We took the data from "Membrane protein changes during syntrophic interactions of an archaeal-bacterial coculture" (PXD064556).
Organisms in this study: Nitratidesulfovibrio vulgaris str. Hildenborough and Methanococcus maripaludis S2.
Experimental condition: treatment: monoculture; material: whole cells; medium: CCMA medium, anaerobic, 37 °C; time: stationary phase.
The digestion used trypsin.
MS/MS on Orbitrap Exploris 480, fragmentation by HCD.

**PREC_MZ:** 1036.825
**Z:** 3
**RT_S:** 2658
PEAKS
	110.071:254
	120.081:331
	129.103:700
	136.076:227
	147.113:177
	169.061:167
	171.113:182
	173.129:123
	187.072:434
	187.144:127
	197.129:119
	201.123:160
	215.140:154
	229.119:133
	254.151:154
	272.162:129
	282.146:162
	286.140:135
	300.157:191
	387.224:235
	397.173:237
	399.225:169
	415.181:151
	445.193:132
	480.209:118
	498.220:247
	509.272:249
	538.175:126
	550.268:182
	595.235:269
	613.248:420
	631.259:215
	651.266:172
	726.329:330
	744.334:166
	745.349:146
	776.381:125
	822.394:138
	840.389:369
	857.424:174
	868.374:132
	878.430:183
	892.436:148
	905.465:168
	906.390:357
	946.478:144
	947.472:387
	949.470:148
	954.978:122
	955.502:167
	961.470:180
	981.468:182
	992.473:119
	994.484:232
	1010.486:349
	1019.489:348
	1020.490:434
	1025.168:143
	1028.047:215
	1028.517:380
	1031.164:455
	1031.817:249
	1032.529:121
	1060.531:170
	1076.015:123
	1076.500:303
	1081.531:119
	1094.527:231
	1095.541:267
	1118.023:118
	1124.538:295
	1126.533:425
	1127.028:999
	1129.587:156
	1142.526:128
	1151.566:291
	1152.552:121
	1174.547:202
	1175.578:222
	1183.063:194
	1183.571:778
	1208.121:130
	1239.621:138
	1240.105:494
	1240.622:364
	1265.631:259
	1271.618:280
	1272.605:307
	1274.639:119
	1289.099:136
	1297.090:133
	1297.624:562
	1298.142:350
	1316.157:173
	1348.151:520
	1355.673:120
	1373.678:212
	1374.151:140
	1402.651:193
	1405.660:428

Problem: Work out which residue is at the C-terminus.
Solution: K, lysine.

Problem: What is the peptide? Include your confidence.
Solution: EGLDTDLLTEEHLEELFNGLSEDKM(ox)SK (99%)

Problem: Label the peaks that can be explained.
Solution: 110.071 immonium H | 120.081 immonium F | 129.103 y1-18 | 147.113 y1 | 169.061 b2-18 | 187.072 b2 | 272.162 a3 | 282.146 b3-18 | 286.140 int(GLD) | 300.157 b3 | 397.173 b4-18 | 415.181 b4 | 445.193 int(LDTD) | 498.220 b5-18 | 509.272 y4 | 613.248 b6-18 | 631.259 b6 | 726.329 b7-18 | 744.334 b7 | 776.381 y7-64 | 840.389 y7 | 857.424 b8 | 878.430 y15^2+ | 992.473 y9-18 | 1010.486 y9 | 1031.164 precursor-17^3+ | 1060.531 y10-64 | 1076.015 y18^2+ | 1094.527 y19-64^2+ | 1118.023 y19-17^2+ | 1124.538 y10 | 1126.533 y19^2+ | 1127.028 y19^2+ isotope | 1174.547 y20-17^2+ | 1183.063 y20^2+ | 1239.621 y21^2+ | 1271.618 y11

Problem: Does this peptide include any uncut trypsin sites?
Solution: 1: after K24.